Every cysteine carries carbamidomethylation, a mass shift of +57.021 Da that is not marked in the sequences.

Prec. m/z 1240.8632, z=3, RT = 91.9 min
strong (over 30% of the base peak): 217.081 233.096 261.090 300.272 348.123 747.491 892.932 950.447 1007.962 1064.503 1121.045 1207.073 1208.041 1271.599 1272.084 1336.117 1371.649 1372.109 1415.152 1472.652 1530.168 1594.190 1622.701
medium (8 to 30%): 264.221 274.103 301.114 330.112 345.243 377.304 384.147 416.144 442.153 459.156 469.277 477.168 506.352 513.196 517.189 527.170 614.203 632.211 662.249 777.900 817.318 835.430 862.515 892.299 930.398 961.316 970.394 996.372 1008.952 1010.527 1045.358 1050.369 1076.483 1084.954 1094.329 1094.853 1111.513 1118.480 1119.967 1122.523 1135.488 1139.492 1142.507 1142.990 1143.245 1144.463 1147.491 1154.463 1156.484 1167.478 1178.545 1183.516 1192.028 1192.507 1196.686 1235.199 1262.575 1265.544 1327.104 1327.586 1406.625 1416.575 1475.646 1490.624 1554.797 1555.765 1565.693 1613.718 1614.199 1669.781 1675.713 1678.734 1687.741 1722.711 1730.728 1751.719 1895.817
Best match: MESEGGADDSAEEGDLLDDDDNEDR[Label:13C(6)]GDDQLELIK[Label:2H(4)] (very strong)
Calculated monoisotopic mass: 3719.5633 Da | Mass error: +1.2 ppm | Bonds covered: 26 of 33 | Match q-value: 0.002 | From protein: Heterogeneous nuclear ribonucleoproteins C1/C2 (HNRNPC, P07910) | Protein's organism: Homo sapiens | Measured neutral mass: 3719.568 Da | Order not shown by the fragments: M1-E2, N22-D24, R25-D27, Q29-L30, I33-K34
Peaks accounted for: 217.081 = internal ES, 233.096 = a2, 261.090 = b2, 264.221 = y2, 274.103 = internal SEG, 301.114 = internal GGAD, 330.112 = b3-H2O, 348.123 = b3, 377.304 = y3, 416.144 = internal GDDQ, 459.156 = b4-H2O, 477.168 = b4, 506.352 = y4, 662.249 = b7, 747.491 = y6, 777.900 = y13(2+), 835.430 = y14(2+), 862.515 = y7, 892.299 = b9, 892.932 = y15(2+), 950.447 = y16(2+), 961.316 = b10-H2O, 1007.962 = y17(2+), 1050.369 = b11, 1064.503 = y18(2+), 1121.045 = y19(2+), 1178.545 = y20(2+), 1196.686 = y10, 1207.073 = y21(2+), 1235.199 = prec-NH3(3+), 1262.575 = y22-H2O(2+), 1271.599 = y22(2+), 1327.104 = y23-H2O(2+), 1327.586 = y23-NH3(2+), 1336.117 = y23(2+), 1371.649 = y24(2+), 1406.625 = y25-NH3(2+), 1415.152 = y25(2+), 1472.652 = y26(2+), 1530.168 = y27(2+), 1554.797 = y13, 1565.693 = y28(2+), 1594.190 = y29(2+), 1613.718 = y30-H2O(2+), 1614.199 = y30-NH3(2+), 1622.701 = y30(2+), 1678.734 = y31-NH3(2+), 1730.728 = y32(2+)

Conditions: Species: Homo sapiens. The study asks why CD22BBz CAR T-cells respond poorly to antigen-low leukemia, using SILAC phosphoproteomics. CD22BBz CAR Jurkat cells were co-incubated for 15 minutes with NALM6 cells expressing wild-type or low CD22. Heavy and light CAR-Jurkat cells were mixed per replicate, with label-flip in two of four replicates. The sample: strain: Jurkat (CD22BBz CAR clone) co-incubated with NALM6; material: cells; time: 15 min co-incubation; extract: phosphopeptides (TiO2 and Fe-NTA enrichment); fraction: high pH fraction 5. Protease: trypsin. MS2 spectra: HCD, acquired on Q Exactive HF-X.